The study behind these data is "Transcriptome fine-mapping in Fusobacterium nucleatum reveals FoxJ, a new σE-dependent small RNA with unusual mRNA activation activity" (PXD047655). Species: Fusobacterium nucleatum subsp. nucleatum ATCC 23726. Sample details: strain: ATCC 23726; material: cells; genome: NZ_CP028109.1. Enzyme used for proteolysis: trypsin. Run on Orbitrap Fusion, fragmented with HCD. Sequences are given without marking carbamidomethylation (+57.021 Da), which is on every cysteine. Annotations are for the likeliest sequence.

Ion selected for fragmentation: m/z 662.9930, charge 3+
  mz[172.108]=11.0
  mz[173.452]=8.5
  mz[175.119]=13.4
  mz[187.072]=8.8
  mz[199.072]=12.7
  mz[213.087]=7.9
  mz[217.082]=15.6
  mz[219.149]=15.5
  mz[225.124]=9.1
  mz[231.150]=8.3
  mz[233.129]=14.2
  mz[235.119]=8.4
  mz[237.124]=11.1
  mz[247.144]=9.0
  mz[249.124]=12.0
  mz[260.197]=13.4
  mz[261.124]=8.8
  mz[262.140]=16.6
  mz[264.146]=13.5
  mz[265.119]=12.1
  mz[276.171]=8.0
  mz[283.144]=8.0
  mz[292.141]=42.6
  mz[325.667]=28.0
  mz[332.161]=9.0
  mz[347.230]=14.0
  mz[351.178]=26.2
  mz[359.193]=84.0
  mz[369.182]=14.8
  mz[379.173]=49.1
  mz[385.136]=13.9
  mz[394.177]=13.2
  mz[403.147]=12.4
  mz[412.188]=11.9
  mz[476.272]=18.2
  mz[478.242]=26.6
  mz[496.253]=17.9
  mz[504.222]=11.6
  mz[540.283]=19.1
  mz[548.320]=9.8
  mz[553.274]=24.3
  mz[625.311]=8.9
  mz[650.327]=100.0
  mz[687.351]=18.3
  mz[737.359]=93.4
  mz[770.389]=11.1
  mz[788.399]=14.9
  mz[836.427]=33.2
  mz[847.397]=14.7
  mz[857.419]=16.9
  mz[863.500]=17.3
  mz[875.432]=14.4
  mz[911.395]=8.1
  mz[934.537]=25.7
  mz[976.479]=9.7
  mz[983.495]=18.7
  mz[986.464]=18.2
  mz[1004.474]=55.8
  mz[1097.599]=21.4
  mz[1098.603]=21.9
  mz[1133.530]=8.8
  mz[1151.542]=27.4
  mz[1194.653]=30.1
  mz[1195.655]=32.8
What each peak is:
199.072: internal SE-H2O
213.087: internal PD
217.082: internal SE
219.149: internal FV-CO
235.119: internal HP
237.124: internal TY-CO
247.144: internal FV
249.124: internal FT
262.140: y2
265.119: internal TY
276.171: b2
292.141: internal PGH
325.667: y6^2+
359.193: y3
369.182: y7^2+
379.173: internal SPGH
394.177: internal FTY-H2O
412.188: internal FTY
478.242: y4-H2O
496.253: y4
504.222: internal PGHPD
540.283: b4
553.274: y5
650.327: y6
687.351: b5
737.359: y7
770.389: b6-H2O
788.399: b6
836.427: y8
847.397: y15-H2O^2+
857.419: b7-H2O
875.432: b7
976.479: a8
983.495: y9
986.464: b8-H2O
1004.474: b8
1133.530: b9-H2O
1151.542: b9
Interpretation: KFTYFTSEFVSPGHPDK
Posterior probability: 99%
Calculated monoisotopic mass: 1985.9523 Da
Mass error: +2.4 ppm
Matched intensity: 71%
Cleavages seen: 13 of 16
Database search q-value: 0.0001
Observed mass: 1985.957 Da
Residues whose order the peaks leave open: K1-F2, T3-Y4, D16-K17
Further peaks fit a co-eluting peptide: KPYAAVYEIIR, charge 2, m/z 661.88; its peaks: y1 175.119, y7 863.500, y8 934.537, y9 1097.599, y10 1194.653